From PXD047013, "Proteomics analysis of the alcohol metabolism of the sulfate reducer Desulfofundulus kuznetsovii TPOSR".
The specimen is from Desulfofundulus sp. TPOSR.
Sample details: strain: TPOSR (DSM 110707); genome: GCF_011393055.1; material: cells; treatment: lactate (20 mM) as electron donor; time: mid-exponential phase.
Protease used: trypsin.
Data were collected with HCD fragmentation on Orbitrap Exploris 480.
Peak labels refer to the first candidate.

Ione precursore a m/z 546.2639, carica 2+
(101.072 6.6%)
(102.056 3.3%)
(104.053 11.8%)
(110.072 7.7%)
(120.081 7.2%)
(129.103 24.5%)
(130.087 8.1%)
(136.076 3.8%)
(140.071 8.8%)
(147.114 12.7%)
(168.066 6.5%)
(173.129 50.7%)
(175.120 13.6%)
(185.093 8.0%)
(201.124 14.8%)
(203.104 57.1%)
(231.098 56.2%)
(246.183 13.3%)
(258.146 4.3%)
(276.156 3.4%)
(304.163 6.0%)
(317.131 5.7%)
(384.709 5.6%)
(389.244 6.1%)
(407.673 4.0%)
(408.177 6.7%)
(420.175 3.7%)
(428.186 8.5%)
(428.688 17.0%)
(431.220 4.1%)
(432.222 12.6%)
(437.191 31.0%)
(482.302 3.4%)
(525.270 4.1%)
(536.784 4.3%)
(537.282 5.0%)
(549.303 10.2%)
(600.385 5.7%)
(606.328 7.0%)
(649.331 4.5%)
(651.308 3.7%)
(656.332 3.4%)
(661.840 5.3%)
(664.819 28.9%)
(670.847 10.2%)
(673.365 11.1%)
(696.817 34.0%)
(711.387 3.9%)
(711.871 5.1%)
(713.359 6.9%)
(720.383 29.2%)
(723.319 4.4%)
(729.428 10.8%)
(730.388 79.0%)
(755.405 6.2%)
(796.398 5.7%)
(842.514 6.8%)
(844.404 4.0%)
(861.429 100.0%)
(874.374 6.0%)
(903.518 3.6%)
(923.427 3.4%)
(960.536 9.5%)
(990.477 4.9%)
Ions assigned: 175.120 y1, 304.163 y2, 432.222 y3, 673.365 y5, 730.388 y6, 861.429 y7, 431.220 y7++, 990.477 y8, 231.098 b2, 713.359 y6-NH3, 844.404 y7-NH3, 203.104 a2, 317.131 internal MGQ, 101.072 immonium Q, 102.056 immonium E, 104.053 immonium M
Best hit: TEMGQLQER - very high, 99%
PTMs: none; Chemical formula: C43H74N14O17S; Calculated mass: 1090.5077 Da; Backbone bonds with an ion: 7 of 8; Neutral mass: 1090.513 Da; Peptide ends: one end was not made by the enzyme; Stretches of unproven order: Q5-L6